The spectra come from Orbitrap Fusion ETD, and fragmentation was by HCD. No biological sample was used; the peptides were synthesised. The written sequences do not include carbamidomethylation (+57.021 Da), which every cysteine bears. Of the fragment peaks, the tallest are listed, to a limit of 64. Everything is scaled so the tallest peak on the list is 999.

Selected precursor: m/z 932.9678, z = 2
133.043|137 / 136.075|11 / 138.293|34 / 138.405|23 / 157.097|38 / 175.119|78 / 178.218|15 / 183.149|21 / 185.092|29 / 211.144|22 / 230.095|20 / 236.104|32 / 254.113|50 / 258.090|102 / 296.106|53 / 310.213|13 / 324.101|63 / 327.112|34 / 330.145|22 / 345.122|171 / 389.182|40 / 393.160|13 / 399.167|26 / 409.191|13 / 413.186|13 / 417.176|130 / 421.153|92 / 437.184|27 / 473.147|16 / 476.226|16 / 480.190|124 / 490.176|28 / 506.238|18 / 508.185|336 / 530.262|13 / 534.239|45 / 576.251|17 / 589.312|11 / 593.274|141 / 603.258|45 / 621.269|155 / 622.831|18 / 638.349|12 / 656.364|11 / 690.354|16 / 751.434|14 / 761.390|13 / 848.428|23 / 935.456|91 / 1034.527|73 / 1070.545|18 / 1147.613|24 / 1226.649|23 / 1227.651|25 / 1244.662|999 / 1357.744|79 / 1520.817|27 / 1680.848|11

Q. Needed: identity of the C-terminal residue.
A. Residue: arginine (R).

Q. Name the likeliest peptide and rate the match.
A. SPCYIPIVSSATLWDR (99%)

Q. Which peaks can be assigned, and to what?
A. 133.043: immonium C(cam); 136.075: immonium Y; 157.097: a2; 175.119: y1; 183.149: internal-IP-CO; 185.092: b2; 211.144: internal-IP; 230.095: internal-PC-CO; 258.090: internal-PC; 296.106: internal-CY-CO; 310.213: internal-PIV; 324.101: internal-CY; 327.112: b3-H2O; 345.122: b3; 421.153: internal-PCY; 437.184: internal-CYI; 476.226: y3; 480.190: a4; 490.176: b4-H2O; 508.185: b4; 534.239: internal-PCYI; 589.312: y4; 593.274: a5; 603.258: b5-H2O; 621.269: b5; 622.831: y11²⁺; 690.354: y5; 761.390: y6; 848.428: y7; 935.456: y8; 1034.527: y9; 1147.613: y10; 1226.649: y11-H2O; 1227.651: y11-NH3; 1244.662: y11; 1357.744: y12; 1520.817: y13; 1680.848: y14

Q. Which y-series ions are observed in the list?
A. y1, y3, y4, y5, y6, y7, y8, y9, y10, y11, y12, y13 and y14.

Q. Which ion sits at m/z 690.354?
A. The ion y5 gives the peak at m/z 690.354; it corresponds to the last 5 residues (TLWDR), charge 1+.

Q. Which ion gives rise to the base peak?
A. You are looking at y11 at m/z 1244.662, which corresponds to the last 11 residues (PIVSSATLWDR), charge 1+.

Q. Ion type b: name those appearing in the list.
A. b2, b3, b4 and b5.